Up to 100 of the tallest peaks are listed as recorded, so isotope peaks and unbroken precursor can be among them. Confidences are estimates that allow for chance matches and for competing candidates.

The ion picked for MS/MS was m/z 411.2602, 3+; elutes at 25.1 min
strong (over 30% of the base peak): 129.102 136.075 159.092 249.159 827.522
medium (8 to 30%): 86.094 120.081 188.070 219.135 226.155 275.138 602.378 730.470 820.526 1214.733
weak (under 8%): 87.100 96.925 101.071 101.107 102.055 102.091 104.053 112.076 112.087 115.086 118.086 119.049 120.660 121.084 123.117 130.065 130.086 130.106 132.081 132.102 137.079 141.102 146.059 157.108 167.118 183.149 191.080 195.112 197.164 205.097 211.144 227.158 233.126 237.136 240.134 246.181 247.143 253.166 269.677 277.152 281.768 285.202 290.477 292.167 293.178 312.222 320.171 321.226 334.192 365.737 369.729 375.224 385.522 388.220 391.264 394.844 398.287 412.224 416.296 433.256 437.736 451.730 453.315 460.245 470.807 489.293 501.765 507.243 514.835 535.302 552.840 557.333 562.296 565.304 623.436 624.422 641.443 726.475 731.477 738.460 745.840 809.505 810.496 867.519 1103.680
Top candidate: KYIPKIRKW
Confidence in the match: near certain
Modifications: none; Monoisotopic mass: 1230.7601 Da; Precursor mass error: -1.1 ppm; Matched intensity: 52%; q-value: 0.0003; Source protein: Kelch-like protein 28 (KLHL28, Q9NXS3); Residues: 405-413; Organism: Homo sapiens; Order not shown by the fragments: R7-K8
Labelled peaks:
827.522: y6
136.075: Imm-Y
159.092: Imm-W
249.159: int. YI-CO
602.378: y4
275.138: b2-NH3
226.155: int. PK
730.470: y5
205.097: y1
623.436: int. PKIRK
489.293: y3
1103.680: y8
101.107: a1
292.167: b2
470.807: y7 2+
112.087: Imm-R-NH3
277.152: int. YI
398.287: int. KIR
388.220: b3-NH3
365.737: y5 2+
183.149: int. IP-CO
211.144: int. IP
137.079: Imm-Y M+1
285.202: int. RK
731.477: y5 M+1
293.178: y4-NH3 2+
227.158: int. PK M+1
810.496: y6-NH3

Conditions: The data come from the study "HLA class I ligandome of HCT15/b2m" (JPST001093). Taxon: Homo sapiens. The peptides were not produced by a protease digestion step. Measurements were performed with Q Exactive as the instrument.